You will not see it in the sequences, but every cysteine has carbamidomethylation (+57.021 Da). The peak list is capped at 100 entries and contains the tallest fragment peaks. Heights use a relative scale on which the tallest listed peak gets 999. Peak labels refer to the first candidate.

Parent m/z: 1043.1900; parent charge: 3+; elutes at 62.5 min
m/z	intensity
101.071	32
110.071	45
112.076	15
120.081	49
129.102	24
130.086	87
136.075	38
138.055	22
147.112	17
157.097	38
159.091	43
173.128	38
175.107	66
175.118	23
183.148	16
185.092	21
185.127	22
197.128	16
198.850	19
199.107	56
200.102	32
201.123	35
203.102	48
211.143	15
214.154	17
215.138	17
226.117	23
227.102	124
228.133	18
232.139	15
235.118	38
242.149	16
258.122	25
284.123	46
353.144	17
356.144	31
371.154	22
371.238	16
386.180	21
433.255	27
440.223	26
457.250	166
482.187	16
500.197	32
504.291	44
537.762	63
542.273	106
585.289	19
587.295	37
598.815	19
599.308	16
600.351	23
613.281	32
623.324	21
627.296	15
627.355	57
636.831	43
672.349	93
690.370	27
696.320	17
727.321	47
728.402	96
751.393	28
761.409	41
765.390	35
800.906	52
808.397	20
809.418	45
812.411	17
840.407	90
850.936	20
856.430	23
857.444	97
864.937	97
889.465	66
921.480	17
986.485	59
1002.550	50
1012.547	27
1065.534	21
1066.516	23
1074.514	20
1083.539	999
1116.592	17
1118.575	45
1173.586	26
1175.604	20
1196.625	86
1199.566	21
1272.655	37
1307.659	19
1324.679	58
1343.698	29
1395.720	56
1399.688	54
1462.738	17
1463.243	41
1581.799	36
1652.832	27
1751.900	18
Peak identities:
101.071 imm(Q)
110.071 imm(H)
159.091 imm(W)
175.107 a2
175.118 y1
183.148 int. IP-CO
185.092 b2-H2O
199.107 int. TP
200.102 int. AQ
203.102 b2
211.143 int. IP
214.154 int. QI-CO
226.117 int. PQ
227.102 int. PE
232.139 y2
235.118 int. PH
242.149 int. QI
258.122 int. AW
284.123 int. PEG
356.144 int. PEE
371.154 int. PEGS
386.180 int. WAQ
433.255 int. PHVV
440.223 y4-NH3
457.250 y4
500.197 int. PEGSE
504.291 int. PHVVA
542.273 y10^2+
598.815 y11^2+
613.281 int. PEGSEL
627.296 int. PEETGL
627.355 y6
690.370 int. PHVVAW
728.402 y7
857.444 y8
986.485 y9
1065.534 y10-H2O
1066.516 y10-NH3
1083.539 y10
1196.625 y11
1307.659 y12-NH3
1324.679 y12
1395.720 y13
1463.243 y27^2+
1581.799 y14
1652.832 y15
1751.900 y16
Putative peptide: TTPEGSELN[Deamidated]IPHVVAWAQIPEETGLPQGR (confidence 0.95)
Modified residues: deamidation on N9
Formula: C138H215N37O46
Calculated mass: 3126.5622 Da
Precursor mass error: -4.5 ppm
Bonds covered: 15 of 28
Protein's organism: Homo sapiens
Measured neutral mass: 3126.548 Da
Residues whose order the peaks leave open: P3-V13, G24-L25, P26-Q27

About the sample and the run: Species sampled: Homo sapiens. Proteolysis was carried out with trypsin. Fragmentation technique: HCD.